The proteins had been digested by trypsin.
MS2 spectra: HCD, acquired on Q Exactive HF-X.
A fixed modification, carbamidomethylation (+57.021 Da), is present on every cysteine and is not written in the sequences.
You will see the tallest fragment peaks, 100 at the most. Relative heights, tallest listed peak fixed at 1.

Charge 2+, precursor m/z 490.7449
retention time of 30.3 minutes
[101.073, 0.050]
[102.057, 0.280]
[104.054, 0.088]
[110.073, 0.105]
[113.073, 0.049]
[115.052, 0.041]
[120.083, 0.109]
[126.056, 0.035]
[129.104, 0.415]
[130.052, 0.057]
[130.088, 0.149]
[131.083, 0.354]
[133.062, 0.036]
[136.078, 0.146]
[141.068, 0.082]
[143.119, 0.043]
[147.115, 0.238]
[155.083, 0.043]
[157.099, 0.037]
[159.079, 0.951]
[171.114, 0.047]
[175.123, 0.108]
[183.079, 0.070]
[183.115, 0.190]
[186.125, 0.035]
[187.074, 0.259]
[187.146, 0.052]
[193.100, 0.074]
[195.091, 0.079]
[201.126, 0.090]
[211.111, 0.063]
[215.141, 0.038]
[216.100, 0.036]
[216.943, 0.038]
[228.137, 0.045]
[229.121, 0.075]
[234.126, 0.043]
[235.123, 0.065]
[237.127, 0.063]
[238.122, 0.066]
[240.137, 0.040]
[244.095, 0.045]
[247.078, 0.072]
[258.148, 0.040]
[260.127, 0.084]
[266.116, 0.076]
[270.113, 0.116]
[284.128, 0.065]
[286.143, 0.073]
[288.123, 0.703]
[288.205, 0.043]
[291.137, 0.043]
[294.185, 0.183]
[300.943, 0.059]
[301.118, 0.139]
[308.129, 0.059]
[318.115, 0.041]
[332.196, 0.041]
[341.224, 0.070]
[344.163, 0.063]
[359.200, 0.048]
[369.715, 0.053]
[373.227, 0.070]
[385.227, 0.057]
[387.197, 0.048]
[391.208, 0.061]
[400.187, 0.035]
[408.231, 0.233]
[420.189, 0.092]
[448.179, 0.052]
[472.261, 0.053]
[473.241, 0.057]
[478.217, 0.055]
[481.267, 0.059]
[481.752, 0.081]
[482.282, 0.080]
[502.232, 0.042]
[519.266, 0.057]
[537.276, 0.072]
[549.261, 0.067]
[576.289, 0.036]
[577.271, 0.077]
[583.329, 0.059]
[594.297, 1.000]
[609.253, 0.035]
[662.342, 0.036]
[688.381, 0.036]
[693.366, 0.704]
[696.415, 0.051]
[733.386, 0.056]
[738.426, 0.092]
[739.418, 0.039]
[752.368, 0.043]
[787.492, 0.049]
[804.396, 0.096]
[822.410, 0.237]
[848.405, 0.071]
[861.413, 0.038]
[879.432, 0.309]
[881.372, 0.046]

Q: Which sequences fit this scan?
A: TGEVGENFK
Match confidence: 99%

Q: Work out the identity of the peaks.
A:
102.057 imm E
120.083 imm F
129.104 y1-H2O
130.088 y1-NH3
131.083 a2
141.068 b2-H2O
147.115 y1
157.099 int(VG)
159.079 b2
187.074 int(GE)
201.126 int(EV-CO)
211.111 int(EV-H2O)
216.100 int(EN-CO)
229.121 int(EV)
244.095 int(EN)
260.127 a3
270.113 b3-H2O
286.143 int(GEV)
288.123 b3
294.185 y2
301.118 int(GEN)
359.200 a4
387.197 b4
400.187 int(VGEN)
408.231 y3
519.266 y4-H2O
537.276 y4
576.289 y5-H2O
577.271 y5-NH3
594.297 y5
693.366 y6
804.396 y7-H2O
822.410 y7
879.432 y8

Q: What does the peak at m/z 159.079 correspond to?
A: Ion: b2. m/z: 159.079. Corresponds to the first 2 residues (TG), charge 1+.

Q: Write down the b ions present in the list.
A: b2, b3 and b4.

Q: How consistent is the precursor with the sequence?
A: +14.4 ppm, based on a calculated m/z of 490.7378.

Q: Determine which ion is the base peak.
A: Peak m/z 594.297 -> y5: the last 5 residues (GENFK), charge 1+.